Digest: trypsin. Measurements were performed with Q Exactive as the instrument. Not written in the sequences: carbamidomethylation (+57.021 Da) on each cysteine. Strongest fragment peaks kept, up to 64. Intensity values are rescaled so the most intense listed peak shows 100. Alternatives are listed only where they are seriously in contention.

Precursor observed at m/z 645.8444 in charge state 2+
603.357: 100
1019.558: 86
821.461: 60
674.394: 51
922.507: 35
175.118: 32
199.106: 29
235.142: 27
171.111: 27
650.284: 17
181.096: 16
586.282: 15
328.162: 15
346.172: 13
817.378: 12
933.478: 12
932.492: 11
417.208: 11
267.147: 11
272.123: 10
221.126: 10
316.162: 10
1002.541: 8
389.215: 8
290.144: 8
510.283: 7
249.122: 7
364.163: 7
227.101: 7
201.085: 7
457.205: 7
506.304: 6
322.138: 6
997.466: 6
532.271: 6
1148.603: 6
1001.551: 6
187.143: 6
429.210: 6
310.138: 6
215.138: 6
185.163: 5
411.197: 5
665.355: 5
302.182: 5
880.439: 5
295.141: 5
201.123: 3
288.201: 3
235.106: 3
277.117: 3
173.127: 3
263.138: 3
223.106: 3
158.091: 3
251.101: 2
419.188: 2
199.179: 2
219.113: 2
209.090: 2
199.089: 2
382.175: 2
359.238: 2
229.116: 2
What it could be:
1) AAEPTFAPFALR: confident, 99%
PTMs: none | Chemical formula: C61H91N15O16 | Calculated monoisotopic mass: 1289.6768 Da | Error: -2.0 ppm | Neutral mass: 1289.674 Da | Order not fixed by the main ion series: none
Fragment assignments:
| m/z | ion |
|---|---|
| 158.091 | y1-NH3+ |
| 171.111 | int. PT-CO |
| 175.118 | y1+ |
| 181.096 | int. PT-H2O |
| 199.106 | int. PT |
| 201.085 | int. AE |
| 209.090 | int. EP-H2O |
| 219.113 | int. FA |
| 221.126 | int. TF-CO |
| 227.101 | int. EP |
| 249.122 | int. TF |
| 272.123 | b3+ |
| 288.201 | y2+ |
| 316.162 | int. FAP |
| 328.162 | int. PTF-H2O |
| 346.172 | int. PTF |
| 359.238 | y3+ |
| 417.208 | int. PTFA |
| 506.304 | y4+ |
| 510.283 | y9++ |
| 603.357 | y5+ |
| 674.394 | y6+ |
| 821.461 | y7+ |
| 922.507 | y8+ |
| 1001.551 | y9-H2O+ |
| 1002.541 | y9-NH3+ |
| 1019.558 | y9+ |
| 1148.603 | y10+ |